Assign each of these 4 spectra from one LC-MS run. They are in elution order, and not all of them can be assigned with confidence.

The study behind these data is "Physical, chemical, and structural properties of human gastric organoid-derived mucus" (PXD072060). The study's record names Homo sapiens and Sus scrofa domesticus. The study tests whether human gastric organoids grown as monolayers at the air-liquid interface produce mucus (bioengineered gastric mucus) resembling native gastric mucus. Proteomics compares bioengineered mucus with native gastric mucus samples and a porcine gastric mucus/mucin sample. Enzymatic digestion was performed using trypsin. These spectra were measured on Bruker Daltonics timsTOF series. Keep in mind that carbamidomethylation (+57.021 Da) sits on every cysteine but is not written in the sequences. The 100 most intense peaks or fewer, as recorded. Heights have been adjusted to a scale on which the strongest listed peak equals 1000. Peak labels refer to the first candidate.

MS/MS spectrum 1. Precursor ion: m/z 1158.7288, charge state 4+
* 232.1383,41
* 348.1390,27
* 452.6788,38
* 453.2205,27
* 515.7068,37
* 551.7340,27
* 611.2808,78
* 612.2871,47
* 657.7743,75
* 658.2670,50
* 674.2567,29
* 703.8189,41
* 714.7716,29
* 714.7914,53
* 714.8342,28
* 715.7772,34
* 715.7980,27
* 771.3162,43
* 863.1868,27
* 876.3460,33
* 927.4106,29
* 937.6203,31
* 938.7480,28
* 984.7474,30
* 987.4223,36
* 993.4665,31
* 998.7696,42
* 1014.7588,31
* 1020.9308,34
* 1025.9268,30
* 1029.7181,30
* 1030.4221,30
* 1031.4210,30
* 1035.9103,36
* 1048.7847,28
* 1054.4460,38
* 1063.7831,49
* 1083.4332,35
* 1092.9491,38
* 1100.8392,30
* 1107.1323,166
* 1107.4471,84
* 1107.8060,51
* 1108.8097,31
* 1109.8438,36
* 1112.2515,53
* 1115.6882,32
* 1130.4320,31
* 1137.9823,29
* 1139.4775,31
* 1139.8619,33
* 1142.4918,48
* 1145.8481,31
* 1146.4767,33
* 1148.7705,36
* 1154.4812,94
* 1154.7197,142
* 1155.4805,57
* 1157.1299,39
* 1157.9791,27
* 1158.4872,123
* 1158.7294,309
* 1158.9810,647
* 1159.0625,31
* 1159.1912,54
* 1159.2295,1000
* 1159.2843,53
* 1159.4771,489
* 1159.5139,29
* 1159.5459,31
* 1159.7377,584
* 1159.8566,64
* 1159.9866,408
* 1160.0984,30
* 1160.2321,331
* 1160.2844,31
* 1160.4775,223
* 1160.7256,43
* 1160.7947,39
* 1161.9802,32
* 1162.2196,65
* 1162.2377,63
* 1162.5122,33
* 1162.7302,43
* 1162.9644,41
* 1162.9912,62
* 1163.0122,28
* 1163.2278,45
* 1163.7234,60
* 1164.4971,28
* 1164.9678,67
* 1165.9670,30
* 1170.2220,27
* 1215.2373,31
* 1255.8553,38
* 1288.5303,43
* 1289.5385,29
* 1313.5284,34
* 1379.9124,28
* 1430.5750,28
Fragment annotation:
mz,ion
232.1383,y2 +GR
611.2808,y5 +TYD
771.3162,y6 +C
1030.4221,y8 +CV
515.7068,y8 2+
1313.5284,y11 +PDA
714.7716,y12 2+ +D
1161.9802,y20 2+
1083.4332,y9-H2O
1031.4210,y17-H2O 2+
1146.4767,b20-NH3 2+
612.2871,y5 iso1
Rank 1: TYRPGSTVPSDENCHSCVCTVSGVQCTYDPDACVCTYDGR as its M+1 isotope (confidence 35%); else TYRPGSTVPSDEN(deam)CHSCVCTVSGVQCTYDPDACVCTYDGR (confidence 10%); else another sequence or form (confidence 55%)

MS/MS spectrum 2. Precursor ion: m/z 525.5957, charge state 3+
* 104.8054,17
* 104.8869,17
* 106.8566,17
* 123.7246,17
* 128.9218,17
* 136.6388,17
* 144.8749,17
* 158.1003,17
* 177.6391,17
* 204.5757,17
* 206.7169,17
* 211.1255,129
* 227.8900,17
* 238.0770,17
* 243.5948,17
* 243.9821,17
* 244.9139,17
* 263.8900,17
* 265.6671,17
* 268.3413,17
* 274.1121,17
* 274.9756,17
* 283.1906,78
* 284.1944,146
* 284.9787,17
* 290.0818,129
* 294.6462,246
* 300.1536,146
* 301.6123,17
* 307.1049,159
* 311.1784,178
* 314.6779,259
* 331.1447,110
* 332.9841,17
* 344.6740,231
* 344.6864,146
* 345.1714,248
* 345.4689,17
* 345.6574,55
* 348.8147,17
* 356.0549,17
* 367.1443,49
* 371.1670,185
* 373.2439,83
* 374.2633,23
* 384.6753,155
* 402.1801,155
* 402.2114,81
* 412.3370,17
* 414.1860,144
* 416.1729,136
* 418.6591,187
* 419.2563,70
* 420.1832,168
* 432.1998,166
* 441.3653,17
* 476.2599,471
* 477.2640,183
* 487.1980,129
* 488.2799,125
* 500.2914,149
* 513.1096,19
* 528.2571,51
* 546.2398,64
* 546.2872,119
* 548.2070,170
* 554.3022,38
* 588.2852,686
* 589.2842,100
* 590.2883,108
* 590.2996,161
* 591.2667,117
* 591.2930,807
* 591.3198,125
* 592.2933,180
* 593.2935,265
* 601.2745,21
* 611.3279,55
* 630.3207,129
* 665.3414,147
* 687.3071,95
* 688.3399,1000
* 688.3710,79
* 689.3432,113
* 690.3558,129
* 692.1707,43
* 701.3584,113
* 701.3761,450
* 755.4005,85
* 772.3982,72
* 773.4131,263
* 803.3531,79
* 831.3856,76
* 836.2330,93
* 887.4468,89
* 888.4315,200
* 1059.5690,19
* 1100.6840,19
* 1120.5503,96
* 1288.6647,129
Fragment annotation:
mz,ion
476.2599,y4
591.2930,y5 +N(deam)
688.3399,y6 +P
344.6740,y6 2+
803.3531,y7 +D
402.1801,y7 2+
588.2852,b5
294.6462,b5 2+
701.3584,b6 +L
772.3982,b7 +A
887.4468,b8 +D
402.2114,y3-NH3
284.1944,internal GIL
300.1536,internal LAD
331.1447,internal CGI
477.2640,y4 iso1
589.2842,b5 iso1
592.2933,y5 iso1
689.3432,y6 iso1
Rank 1: KECGILADPN(deam)GPFR (confidence 60%); else another sequence or form (confidence 40%)

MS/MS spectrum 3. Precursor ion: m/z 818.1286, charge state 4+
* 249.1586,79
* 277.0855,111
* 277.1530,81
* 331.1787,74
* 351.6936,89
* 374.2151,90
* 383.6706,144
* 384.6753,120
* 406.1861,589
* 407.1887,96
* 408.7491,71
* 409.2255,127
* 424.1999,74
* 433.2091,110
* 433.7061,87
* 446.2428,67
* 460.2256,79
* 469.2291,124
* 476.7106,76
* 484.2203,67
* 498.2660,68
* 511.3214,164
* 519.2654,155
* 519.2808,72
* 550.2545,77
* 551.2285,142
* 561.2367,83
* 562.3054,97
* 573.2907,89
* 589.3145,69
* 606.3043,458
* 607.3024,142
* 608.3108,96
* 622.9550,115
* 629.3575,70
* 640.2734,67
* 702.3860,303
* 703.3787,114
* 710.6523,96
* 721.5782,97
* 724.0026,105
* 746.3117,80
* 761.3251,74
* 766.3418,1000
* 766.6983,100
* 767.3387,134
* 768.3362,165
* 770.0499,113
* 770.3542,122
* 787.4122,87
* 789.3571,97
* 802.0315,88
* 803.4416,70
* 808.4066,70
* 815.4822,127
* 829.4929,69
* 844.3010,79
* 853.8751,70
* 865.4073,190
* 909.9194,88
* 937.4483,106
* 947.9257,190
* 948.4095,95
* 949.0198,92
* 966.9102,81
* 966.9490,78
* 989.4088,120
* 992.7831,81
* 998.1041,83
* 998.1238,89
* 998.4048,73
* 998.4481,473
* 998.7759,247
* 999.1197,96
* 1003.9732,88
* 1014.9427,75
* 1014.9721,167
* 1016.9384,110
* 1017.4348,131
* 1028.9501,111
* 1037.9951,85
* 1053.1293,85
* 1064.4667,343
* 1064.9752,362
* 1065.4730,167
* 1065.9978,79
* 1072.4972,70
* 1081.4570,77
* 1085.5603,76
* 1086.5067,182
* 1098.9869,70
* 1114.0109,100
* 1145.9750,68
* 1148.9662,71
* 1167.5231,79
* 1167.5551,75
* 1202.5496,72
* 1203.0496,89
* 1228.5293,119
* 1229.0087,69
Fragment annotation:
mz,ion
406.1861,y3 +ACR
519.2654,y4 +L
606.3043,y5 +S
766.3418,y6 +C
383.6706,y6 2+
865.4073,y7 +V
433.2091,y7 2+
550.2545,y9 2+ +YA
1016.9384,y17 2+
1081.4570,y18 2+ +E
1145.9750,y19 2+ +E
998.1041,y26 3+
277.1530,b2 +LY
374.2151,b3 +P
702.3860,b7
815.4822,b8 +I
1003.9732,b18 2+
1202.5496,b21 2+ +YYA
424.1999,y7-H2O 2+
249.1586,a2
460.2256,internal VCSL
519.2808,internal IIYE
407.1887,y3 iso1
607.3024,y5 iso1
608.3108,y5 iso2
767.3387,y6 iso1
1017.4348,y17 2+ iso1
1203.0496,b21 2+ iso1
Rank 1: LYPAGSIIYEETDLSGHCYYAVCSLACR as its M+1 isotope (confidence 90%)

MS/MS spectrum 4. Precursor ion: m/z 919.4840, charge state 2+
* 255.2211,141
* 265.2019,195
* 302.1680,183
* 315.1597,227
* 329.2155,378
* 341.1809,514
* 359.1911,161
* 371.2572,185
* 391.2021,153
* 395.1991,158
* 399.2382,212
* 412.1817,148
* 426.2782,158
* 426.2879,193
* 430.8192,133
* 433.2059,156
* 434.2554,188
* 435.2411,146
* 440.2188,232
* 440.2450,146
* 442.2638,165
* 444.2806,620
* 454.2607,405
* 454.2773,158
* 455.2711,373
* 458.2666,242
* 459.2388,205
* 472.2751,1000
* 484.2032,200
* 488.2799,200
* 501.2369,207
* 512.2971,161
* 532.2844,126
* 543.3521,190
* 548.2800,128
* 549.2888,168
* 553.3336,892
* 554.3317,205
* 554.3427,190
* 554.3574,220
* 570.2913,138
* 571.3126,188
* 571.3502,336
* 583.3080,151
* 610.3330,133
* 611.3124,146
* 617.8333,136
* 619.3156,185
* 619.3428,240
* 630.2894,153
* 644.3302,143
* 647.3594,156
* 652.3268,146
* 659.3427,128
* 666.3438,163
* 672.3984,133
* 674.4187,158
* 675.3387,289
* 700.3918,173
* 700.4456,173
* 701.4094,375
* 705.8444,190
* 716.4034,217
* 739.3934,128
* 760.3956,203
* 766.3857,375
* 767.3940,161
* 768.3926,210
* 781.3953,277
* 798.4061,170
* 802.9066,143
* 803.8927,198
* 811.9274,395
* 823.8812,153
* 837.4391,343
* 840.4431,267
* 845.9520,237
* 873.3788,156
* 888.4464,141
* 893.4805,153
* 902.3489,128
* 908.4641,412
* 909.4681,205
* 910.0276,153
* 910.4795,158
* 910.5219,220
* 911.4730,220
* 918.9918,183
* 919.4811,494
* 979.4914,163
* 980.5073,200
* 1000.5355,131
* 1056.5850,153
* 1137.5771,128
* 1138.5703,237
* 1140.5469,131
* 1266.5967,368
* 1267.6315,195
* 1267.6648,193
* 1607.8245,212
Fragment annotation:
mz,ion
548.2800,y4
619.3156,y5 +A
766.3857,y6 +F
837.4391,y7 +A
908.4641,y8 +A
979.4914,y9 +A
1137.5771,y11 +GT
1266.5967,y12 +E
768.3926,y15 2+ +GLV
811.9274,y16 2+ +S
302.1680,b3 +TIS
359.1911,b4 +G
472.2751,b5 +L
571.3502,b6 +V
700.3918,b7 +E
1000.5355,b11
802.9066,y16-H2O 2+
341.1809,b4-H2O
454.2607,b5-H2O
553.3336,b6-H2O
739.3934,b8-H2O
840.4431,b9-H2O
911.4730,b10-H2O
444.2806,a5
543.3521,a6
549.2888,y4 iso1
554.3317,b6-H2O iso1
767.3940,y6 iso1
909.4681,y8 iso1
910.4795,y8 iso2
Rank 1: TISGLVEGTAAAFANTWK as its M+1 isotope (confidence 99%)